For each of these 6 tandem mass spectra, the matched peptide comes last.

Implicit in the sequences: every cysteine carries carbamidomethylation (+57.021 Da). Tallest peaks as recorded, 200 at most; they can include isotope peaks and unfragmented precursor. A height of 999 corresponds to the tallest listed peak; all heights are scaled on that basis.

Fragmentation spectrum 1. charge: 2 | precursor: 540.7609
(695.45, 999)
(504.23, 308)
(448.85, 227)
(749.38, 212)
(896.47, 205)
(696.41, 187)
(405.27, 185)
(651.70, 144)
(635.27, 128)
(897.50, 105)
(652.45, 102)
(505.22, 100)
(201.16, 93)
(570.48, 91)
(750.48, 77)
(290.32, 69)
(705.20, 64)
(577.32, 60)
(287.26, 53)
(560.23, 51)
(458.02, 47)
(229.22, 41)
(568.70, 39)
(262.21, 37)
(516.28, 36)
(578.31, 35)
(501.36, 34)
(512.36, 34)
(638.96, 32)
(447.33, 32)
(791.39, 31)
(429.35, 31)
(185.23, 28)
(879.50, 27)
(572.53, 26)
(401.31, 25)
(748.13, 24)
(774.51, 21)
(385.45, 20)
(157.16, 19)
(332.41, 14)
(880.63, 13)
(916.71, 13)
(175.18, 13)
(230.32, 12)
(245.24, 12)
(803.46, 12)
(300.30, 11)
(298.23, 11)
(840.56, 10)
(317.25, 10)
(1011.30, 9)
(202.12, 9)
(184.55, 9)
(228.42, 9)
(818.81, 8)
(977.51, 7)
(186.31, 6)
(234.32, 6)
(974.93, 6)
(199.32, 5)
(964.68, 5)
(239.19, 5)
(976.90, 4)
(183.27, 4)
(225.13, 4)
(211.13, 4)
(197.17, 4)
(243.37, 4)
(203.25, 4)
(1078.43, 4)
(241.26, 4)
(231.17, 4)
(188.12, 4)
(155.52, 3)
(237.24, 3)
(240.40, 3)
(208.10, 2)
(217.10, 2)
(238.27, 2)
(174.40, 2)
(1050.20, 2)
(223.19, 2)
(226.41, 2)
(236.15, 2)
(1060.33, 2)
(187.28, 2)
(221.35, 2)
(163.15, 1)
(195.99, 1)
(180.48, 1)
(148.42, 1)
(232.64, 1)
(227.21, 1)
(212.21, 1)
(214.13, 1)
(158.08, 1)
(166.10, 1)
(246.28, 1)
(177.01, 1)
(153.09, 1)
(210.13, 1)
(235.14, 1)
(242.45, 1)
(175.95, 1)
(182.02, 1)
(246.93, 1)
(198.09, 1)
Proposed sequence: ALFNMVDDR
Est. probability: 99%
Explained peaks: 290.32 y2; 405.27 y3; 504.23 y4; 635.27 y5; 749.38 y6; 896.47 y7; 448.85 y7^2; 185.23 b2; 577.32 b5; 791.39 b7; 879.50 y7-NH3; 429.35 b4-NH3; 560.23 b5-NH3; 774.51 b7-NH3; 505.22 y4 iso1; 750.48 y6 iso1; 880.63 y7-NH3 iso1; 897.50 y7 iso1

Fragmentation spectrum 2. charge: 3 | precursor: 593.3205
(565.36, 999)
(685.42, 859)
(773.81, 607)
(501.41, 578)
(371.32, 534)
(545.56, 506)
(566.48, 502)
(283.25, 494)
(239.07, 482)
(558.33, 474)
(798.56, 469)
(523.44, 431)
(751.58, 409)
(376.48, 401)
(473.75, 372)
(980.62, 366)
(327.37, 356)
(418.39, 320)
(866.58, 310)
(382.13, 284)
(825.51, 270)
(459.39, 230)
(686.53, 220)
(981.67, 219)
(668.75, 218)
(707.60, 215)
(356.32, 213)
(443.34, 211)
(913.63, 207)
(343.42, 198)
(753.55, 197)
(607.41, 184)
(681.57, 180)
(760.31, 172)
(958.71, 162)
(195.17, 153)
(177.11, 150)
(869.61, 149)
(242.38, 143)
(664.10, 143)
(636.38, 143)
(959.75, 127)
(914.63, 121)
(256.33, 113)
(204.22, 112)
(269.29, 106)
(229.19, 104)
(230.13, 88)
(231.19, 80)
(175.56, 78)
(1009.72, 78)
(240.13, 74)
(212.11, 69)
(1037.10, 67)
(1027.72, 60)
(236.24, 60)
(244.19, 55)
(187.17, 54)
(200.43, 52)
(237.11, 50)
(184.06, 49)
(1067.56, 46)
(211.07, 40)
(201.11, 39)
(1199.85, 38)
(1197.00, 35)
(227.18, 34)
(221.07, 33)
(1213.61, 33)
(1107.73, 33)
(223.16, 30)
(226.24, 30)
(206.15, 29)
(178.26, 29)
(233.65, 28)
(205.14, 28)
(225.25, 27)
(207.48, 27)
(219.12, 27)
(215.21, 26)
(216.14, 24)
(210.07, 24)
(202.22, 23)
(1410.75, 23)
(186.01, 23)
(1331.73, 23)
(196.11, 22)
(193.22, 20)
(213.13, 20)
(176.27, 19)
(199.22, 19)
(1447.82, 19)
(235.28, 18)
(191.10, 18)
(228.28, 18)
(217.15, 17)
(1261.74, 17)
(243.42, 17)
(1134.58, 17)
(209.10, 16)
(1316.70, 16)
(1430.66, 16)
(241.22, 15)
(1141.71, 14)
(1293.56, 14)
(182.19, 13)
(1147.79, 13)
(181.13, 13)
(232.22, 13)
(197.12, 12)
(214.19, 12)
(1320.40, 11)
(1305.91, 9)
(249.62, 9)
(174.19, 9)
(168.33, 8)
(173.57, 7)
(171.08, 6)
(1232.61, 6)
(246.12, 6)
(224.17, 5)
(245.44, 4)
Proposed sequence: KLTVDQINDWFTIGK
Est. probability: 99%
Explained peaks: 204.22 y2; 418.39 y4; 565.36 y5; 283.25 y5^2; 751.58 y6; 376.48 y6^2; 866.58 y7; 980.62 y8; 668.75 y11^2; 825.51 y14^2; 242.38 b2; 685.42 b6; 798.56 b7; 1027.72 b9; 1213.61 b10; 607.41 b10^2; 187.17 y2-NH3; 225.25 b2-NH3; 1009.72 b9-H2O; 343.42 b3 or b6^2; 566.48 y5 iso1; 686.53 b6 iso1; 981.67 y8 iso1

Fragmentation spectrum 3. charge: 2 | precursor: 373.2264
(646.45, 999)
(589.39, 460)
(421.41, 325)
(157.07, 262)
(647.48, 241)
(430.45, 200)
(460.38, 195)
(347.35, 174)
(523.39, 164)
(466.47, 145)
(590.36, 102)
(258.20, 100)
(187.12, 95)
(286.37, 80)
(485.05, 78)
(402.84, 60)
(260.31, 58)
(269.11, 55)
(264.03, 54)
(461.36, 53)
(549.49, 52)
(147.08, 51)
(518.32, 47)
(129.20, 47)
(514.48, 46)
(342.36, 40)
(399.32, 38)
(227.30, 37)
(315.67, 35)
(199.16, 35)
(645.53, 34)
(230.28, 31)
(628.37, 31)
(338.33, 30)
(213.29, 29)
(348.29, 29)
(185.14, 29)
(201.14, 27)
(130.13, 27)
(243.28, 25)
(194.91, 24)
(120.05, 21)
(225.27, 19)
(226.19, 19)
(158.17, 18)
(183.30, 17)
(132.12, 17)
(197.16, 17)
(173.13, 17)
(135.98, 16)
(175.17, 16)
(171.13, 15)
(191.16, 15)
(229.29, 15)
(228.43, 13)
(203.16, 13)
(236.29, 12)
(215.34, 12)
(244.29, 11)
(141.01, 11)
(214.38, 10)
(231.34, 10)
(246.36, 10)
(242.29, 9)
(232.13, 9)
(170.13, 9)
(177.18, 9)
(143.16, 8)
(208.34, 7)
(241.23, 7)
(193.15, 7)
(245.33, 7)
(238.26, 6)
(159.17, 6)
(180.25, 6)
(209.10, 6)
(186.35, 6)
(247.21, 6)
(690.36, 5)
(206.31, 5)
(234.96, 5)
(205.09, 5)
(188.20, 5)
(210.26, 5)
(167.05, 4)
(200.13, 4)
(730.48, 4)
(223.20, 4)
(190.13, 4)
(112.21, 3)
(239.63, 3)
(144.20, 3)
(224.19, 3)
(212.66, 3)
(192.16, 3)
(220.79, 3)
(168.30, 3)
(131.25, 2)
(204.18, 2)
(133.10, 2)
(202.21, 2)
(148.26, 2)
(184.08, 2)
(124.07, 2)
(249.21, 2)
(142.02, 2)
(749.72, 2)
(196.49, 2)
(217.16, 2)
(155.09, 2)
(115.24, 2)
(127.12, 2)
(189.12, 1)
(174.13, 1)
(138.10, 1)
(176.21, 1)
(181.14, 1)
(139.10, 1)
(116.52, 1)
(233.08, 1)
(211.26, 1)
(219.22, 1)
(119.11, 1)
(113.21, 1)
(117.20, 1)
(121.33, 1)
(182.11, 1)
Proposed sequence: VGELSLK
Est. probability: 99%
Explained peaks: 147.08 y1; 260.31 y2; 347.35 y3; 460.38 y4; 589.39 y5; 646.45 y6; 157.07 b2; 399.32 b4; 243.28 y2-NH3; 628.37 y6-H2O; 258.20 a3; 461.36 y4 iso1; 590.36 y5 iso1; 647.48 y6 iso1

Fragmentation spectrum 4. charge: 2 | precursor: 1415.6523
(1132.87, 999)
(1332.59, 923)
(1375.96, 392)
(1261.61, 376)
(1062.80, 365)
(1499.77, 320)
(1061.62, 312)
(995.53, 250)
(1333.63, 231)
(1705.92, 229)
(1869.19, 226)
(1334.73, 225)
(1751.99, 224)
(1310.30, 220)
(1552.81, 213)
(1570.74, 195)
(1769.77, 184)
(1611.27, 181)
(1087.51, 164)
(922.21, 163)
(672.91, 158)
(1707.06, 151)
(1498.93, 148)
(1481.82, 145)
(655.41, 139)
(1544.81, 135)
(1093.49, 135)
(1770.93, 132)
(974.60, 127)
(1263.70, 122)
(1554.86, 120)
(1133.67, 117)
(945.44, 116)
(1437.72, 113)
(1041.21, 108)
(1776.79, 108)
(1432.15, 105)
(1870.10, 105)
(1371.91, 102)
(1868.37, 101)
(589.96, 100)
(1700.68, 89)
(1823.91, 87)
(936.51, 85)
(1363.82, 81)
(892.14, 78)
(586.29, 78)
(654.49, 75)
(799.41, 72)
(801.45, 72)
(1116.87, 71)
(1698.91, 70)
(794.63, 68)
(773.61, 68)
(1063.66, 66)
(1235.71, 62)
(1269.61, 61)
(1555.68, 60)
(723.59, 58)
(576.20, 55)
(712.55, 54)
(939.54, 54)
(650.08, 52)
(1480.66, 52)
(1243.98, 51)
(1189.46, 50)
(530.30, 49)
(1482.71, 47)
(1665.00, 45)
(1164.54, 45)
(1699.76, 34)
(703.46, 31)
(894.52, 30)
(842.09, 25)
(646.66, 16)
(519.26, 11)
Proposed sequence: DGFGDNPLFYCLVAEAPSEQTESGVK
Est. probability: 90%
Explained peaks: 519.26 y5; 1061.62 y10; 1132.87 y11; 1261.61 y12; 1332.59 y13; 1544.81 y15; 703.46 b7; 1498.93 b13; 1698.91 b15; 1769.77 b16; 799.41 b8-NH3; 945.44 b9-H2O; 1269.61 b11-NH3; 1480.66 b13-H2O; 1481.82 b13-NH3; 1552.81 b14-NH3; 1333.63 y13 iso1; 1482.71 b13-NH3 iso1; 1699.76 b15 iso1; 1770.93 b16 iso1

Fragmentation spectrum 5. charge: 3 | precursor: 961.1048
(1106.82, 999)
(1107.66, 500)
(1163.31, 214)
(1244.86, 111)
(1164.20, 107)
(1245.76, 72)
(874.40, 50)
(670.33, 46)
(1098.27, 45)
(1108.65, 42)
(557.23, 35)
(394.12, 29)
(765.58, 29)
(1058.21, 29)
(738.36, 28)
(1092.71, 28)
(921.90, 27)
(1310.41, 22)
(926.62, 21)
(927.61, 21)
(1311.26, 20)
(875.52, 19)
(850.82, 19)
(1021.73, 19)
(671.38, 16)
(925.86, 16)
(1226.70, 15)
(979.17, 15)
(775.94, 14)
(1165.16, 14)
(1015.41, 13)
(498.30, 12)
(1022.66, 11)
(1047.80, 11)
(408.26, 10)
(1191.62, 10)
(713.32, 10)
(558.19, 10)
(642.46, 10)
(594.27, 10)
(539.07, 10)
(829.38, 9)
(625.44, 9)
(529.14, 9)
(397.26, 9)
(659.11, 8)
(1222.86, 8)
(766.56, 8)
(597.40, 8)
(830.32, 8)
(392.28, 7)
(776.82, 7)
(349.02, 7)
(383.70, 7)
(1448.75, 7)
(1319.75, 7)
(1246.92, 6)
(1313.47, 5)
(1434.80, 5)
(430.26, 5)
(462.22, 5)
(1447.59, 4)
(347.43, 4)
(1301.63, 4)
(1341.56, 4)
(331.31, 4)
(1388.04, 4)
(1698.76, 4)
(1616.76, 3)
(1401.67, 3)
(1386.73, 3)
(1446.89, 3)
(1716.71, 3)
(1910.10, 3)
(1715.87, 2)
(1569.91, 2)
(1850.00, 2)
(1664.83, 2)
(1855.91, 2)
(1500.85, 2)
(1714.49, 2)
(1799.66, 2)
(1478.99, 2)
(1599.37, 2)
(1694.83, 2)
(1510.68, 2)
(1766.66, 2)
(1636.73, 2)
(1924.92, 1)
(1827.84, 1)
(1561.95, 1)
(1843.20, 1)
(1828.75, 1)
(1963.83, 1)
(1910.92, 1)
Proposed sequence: DFMYLPSAAGENGSQQSWFPAVGHER
Est. probability: 90%
Explained peaks: 1058.21 y20^2; 1106.82 y21^2; 738.36 y21^3; 1163.31 y22^2; 1244.86 y23^2; 1310.41 y24^2; 394.12 b3; 557.23 b4; 670.33 b5; 558.19 b4 iso1; 671.38 b5 iso1

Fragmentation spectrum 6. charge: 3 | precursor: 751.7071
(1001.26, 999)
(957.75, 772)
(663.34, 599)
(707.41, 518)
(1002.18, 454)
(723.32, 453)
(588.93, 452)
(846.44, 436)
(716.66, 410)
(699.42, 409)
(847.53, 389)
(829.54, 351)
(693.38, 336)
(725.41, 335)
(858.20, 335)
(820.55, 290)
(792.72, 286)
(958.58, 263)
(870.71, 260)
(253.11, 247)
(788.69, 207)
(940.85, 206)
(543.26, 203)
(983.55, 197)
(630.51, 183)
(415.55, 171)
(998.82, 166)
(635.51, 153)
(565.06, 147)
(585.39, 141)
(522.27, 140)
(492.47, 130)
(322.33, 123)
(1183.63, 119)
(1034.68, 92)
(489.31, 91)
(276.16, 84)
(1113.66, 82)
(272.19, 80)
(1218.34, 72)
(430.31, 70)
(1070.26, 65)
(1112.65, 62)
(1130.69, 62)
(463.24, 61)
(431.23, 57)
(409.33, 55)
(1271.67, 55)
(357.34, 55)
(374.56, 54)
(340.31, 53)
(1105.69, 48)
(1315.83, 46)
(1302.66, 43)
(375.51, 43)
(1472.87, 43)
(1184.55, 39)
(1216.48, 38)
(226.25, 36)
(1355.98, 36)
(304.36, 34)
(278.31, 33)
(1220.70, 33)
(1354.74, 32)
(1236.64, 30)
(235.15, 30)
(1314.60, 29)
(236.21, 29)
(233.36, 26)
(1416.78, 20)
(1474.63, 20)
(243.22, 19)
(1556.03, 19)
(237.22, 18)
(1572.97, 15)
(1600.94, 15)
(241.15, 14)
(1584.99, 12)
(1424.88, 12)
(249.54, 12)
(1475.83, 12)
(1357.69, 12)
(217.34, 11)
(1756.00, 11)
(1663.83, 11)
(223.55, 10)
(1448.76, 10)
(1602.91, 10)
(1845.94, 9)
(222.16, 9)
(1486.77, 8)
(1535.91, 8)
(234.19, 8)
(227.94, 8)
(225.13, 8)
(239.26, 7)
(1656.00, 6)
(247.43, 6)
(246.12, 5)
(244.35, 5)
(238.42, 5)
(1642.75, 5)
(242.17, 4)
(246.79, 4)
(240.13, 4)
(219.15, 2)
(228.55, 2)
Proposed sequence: DHSSLLQGTMAEHFGVLTGPR
Est. probability: 99%
Explained peaks: 272.19 y2; 430.31 y4; 543.26 y5; 699.42 y7; 846.44 y8; 983.55 y9; 492.47 y9^2; 1112.65 y10; 1183.63 y11; 1314.60 y12; 1472.87 y14; 957.75 y18^2; 1001.26 y19^2; 253.11 b2; 340.31 b3; 235.15 b2-H2O; 522.27 b5-H2O; 820.55 b8-H2O; 1184.55 y11 iso1

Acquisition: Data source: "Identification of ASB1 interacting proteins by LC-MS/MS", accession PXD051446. Sample from Mus musculus. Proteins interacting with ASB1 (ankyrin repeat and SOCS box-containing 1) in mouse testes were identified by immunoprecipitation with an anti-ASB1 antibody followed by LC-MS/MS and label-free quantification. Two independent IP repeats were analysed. enzyme=trypsin. Instrument of acquisition: LTQ Orbitrap Velos. Low-resolution MS/MS; allow 0.5 m/z on fragment masses.